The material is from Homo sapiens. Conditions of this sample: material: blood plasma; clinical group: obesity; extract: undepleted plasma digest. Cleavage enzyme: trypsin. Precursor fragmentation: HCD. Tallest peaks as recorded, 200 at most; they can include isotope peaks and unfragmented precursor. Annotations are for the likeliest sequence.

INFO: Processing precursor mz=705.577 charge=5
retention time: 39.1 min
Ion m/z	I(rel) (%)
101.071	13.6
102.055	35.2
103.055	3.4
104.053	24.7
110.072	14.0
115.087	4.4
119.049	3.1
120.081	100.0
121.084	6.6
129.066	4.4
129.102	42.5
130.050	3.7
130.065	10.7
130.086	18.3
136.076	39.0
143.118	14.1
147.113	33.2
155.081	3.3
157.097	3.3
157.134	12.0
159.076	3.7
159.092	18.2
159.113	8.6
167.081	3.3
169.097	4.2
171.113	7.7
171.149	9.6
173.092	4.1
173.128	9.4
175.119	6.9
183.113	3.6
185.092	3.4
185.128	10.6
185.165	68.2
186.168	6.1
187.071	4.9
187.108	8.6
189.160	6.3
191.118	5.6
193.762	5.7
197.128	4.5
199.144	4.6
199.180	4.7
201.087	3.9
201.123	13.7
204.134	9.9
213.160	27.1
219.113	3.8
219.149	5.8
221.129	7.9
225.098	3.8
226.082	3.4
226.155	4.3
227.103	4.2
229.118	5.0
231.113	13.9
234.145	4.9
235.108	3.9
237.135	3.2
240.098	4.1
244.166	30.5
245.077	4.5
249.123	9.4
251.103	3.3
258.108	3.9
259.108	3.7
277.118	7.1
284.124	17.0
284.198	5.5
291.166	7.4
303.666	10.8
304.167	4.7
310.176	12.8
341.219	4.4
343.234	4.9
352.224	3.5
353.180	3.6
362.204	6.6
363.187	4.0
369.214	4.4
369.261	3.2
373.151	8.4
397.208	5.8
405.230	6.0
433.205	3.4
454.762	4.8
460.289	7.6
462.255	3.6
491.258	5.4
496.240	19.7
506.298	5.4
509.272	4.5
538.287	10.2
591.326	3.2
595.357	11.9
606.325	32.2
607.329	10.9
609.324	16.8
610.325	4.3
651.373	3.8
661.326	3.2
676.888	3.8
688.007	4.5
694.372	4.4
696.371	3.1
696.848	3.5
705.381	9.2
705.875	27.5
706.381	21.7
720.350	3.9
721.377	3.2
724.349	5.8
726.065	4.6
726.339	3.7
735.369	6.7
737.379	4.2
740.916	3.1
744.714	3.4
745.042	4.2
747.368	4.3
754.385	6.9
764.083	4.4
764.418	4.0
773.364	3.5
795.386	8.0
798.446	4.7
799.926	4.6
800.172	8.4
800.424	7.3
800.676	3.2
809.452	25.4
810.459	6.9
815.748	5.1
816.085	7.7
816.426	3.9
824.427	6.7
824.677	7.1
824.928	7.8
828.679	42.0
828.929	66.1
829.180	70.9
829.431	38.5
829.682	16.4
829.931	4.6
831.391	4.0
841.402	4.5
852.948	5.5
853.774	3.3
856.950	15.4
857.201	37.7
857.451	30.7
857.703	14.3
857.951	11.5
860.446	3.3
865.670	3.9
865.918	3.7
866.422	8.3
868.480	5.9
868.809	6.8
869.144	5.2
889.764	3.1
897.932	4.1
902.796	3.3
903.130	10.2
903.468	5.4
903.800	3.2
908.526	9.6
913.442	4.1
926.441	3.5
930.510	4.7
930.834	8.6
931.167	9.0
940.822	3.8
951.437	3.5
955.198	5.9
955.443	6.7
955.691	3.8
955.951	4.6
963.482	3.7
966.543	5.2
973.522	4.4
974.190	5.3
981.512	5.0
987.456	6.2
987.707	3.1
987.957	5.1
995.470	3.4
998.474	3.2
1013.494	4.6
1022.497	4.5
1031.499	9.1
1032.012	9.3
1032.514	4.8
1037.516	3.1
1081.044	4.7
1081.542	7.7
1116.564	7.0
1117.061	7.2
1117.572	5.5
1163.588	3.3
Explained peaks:
102.06  imm E
110.07  imm H
120.08  imm F
121.08  imm F 13C
129.10  y1-H2O
130.09  y1-NH3
147.11  y1
159.09  imm W
173.09  y4-NH3++
185.17  a2
186.17  a2 13C
187.11  y2-NH3
204.13  y2
213.16  b2
258.11  int(AAD)
291.17  y3
303.67  y6++
304.17  y6++ 13C
310.18  b3-H2O
362.20  y4
369.21  int(SPAI)
491.26  y5-H2O
509.27  y5
606.33  y6
607.33  y6 13C
688.01  y18+++
735.37  y7
744.71  y20+++
745.04  y20+++ 13C
798.45  b8
815.75  y22+++
816.09  y22+++ 13C
816.43  y22+++ 13C2
831.39  y15-NH3++
868.48  b25+++
868.81  b25+++ 13C
869.14  b25+++ 13C2
913.44  y16++
966.54  b10
973.52  b27+++
1022.50  y9
1081.04  y19++
1081.54  y19++ 13C
1116.56  y20++
1117.06  y20++ 13C
1117.57  y20++ 13C2
Proposed peptide: VLDAVRGSPAINVAVHVFRKAADDTWEPFASGK [0.99]
Mods: none
Chemical formula: C159H247N45O46
Calculated monoisotopic mass: 3522.8372 Da
Bonds covered: 17 of 32
Protein: Transthyretin (TTR, P02766)
Order not shown by the fragments: V1-L2, D3-S8, P9-A10, N12-V13, H16-V17, F18-D24